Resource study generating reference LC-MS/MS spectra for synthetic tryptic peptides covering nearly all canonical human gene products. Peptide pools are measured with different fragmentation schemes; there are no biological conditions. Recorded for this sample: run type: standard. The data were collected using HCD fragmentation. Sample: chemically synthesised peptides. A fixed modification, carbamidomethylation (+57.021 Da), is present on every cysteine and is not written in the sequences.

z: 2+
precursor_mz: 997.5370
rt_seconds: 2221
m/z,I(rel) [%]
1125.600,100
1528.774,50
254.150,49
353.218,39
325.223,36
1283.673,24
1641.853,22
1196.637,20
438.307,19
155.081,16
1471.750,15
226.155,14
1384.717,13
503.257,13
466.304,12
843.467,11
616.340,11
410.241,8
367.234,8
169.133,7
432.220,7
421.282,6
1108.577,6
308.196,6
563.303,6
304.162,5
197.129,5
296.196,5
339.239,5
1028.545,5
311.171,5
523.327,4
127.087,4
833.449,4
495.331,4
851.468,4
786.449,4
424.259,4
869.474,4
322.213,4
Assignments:
a2 127.087
b2 155.081
int PV-CO 169.133
int PV 197.129
a3 226.155
b3 254.150
int PVV 296.196
y2 304.162
a4 325.223
b4 353.218
y3 432.220
a5 438.307
b5 466.304
a6 495.331
y4 503.257
b6 523.327
y11^2 563.303
y5 616.340
y7 786.449
y8 843.467
b10-H2O 851.468
b10 869.474
y10 1028.545
y11-NH3 1108.577
y11 1125.600
y12 1196.637
y13 1283.673
y14 1384.717
y15 1471.750
y16 1528.774
y17 1641.853
Peptide: GPVVIGSTSAPGQGGILAQRE
Reliability: almost certain, 99%
Formula: C85H144N26O29; Calculated mass: 1993.0593 Da; Mass error: +0.1 ppm; Intensity explained: 92%; Order taken from the database: G1-P2, G12-Q13, G15-I16, R20-E21